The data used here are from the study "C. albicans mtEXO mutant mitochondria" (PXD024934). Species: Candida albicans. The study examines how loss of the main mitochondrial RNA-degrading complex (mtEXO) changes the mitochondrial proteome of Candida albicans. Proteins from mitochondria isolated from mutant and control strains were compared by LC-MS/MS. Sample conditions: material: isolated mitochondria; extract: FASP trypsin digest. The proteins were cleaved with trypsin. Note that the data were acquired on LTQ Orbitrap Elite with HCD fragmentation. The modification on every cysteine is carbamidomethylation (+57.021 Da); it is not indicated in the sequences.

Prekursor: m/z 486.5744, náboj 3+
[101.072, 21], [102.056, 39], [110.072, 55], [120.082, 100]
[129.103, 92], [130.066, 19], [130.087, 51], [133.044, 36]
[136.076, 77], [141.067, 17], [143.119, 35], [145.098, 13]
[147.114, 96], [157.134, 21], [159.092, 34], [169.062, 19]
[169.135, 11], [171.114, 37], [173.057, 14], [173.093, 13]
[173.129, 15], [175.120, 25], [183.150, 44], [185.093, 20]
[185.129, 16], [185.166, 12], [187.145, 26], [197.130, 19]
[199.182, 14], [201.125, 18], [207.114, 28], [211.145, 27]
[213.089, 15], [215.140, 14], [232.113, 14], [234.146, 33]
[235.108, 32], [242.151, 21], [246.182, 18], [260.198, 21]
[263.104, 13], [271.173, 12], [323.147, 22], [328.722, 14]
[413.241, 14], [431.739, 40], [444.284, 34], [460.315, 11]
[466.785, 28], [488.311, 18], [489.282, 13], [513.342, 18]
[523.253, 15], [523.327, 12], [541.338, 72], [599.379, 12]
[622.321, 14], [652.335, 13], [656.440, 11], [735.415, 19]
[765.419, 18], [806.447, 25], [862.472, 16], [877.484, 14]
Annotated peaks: y1 +K = 147.114, y2 +S = 234.146, y4 +PI = 444.284, y5 +P = 541.338, y5++ = 271.173, b3 +GQH = 323.147, y1-H2O = 129.103, y1-NH3 = 130.087, y5-H2O = 523.327, b2-NH3 = 169.062, imm Q = 101.072, imm H = 110.072, imm F = 120.082, imm C(cam) = 133.044, imm W = 159.092
Top hit: GQHWFTCPPISK
Chance of being right: 0.90
Modified residues: only the fixed ones
Precursor mass error: +6.3 ppm
Protein: Uncharacterized protein (TCB3, A0A1D8PCX0)
Location: 640-651
Measured neutral mass: 1456.701 Da
Residues whose order the peaks leave open: G1-H3, W4-C7, P9-I10